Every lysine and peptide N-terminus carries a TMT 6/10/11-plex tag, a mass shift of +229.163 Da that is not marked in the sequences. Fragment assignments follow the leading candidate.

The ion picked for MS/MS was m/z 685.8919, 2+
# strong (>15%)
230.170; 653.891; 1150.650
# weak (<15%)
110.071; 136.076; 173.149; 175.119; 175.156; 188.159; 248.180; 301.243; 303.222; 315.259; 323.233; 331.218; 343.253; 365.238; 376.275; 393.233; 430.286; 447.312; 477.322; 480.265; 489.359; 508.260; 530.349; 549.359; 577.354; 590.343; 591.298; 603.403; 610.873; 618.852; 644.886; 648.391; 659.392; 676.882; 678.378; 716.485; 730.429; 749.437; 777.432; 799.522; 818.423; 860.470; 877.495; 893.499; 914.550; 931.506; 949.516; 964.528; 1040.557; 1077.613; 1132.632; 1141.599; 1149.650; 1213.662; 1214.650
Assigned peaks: 230.170 (whole tag) | 315.259 (a_1) | 343.253 (b_1) | 376.275 (y_1) | 430.286 (b_2) | 447.312 (y_2) | 530.349 (y_3-CH4SO) | 549.359 (a_3) | 577.354 (b_3) | 648.391 (b_4) | 653.891 (precursor-CH4SO 2+) | 659.392 (y_4-CH4SO) | 676.882 (precursor-H2O 2+) | 730.429 (y_5-CH4SO) | 749.437 (a_5) | 777.432 (b_5) | 860.470 (b_6-CH4SO) | 877.495 (y_6-CH4SO) | 931.506 (b_7-CH4SO) | 964.528 (y_7-CH4SO)
Peptide candidates:
#1 ISFAEM(ox)AK (strong, 90%)
Modified residues: oxidation on M6
Molecular formula: C56[13C]8H105N11[15N]2O17S
Theoretical neutral mass: 1369.7681 Da
Intensity explained: 66%
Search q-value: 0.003
Protein match: Polyadenylate-binding protein-interacting protein 1, putative (PF3D7_1107300, Q8IIS9)
Residues: 1855-1862
Precursor neutral mass: 1369.769 Da

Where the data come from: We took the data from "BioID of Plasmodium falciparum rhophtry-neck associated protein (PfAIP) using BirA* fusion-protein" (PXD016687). Sampled organism(s): Plasmodium falciparum. Recorded for this sample: material: schizont-infected erythrocytes; genotype: PfAIP-2xFKBP-GFP with mCherry-FRB-BirA* ligase; extract: streptavidin enrichment of biotinylated proteins; method: TMT labelling, nanoLC-MS/MS Q Exactive Plus, positive DDA; mixed samples: rapalog-treated and untreated. Digestion was done with trypsin.